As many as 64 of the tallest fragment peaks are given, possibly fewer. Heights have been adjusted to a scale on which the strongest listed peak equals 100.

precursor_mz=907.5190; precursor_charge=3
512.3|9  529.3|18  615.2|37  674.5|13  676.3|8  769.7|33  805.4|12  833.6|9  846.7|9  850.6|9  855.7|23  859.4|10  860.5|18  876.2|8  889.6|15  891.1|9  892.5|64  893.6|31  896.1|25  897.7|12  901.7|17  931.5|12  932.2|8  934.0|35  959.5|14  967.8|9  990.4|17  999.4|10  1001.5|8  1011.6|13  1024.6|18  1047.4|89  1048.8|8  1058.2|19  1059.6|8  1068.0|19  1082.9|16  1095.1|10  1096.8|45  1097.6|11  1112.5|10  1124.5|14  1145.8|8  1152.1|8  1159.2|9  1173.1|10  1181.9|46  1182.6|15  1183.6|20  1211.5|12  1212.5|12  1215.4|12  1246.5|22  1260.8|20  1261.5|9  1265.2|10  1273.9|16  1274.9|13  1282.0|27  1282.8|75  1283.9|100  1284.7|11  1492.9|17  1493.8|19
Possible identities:
#1 [TMT6plex]-ES[Formyl]LSGQAAARPLVATVGLNVPASVR, probability 60%
#2 [TMT6plex]-ESLS[Formyl]GQAAARPLVATVGLNVPASVR, probability 25%
#3 something else, probability 15%
Protein: Cytochrome b-c1 complex subunit Rieske, mitochondrial (Uqcrfs1, Q9CR68)
Location: 53-77
Protein's organism: Mus musculus
Observed mass: 2719.535 Da
Matched peaks for the first candidate:
512.3  y5-NH3
529.3  y5
615.2  b10^2+
674.5  b4
769.7  b13^2+
805.4  b14^2+
846.7  b15-H2O^2+
855.7  y8 or b15^2+
859.4  b6
860.5  y17^2+
896.1  y18^2+ or b16-H2O^2+
901.7  p-H2O^3+
931.5  y19^2+
934.0  b17^2+
990.4  b18^2+
1001.5  b8
1011.6  y10
1047.4  b19^2+
1068.0  y22^2+
1096.8  b20^2+
1112.5  y11
1124.5  y23^2+
1181.9  y24^2+
1183.6  y12
1211.5  b10-NH3
1215.4  b23-H2O^2+
1273.9  b24^2+
1282.8  y13
1492.9  y15
1493.8  y15 M+1

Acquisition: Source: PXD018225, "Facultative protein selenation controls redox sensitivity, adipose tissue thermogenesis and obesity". Sample: Mus musculus. Protease used: trypsin. Instrument = LTQ Orbitrap Velos; fragmentation = CID. Fragment tolerance: 0.5 m/z.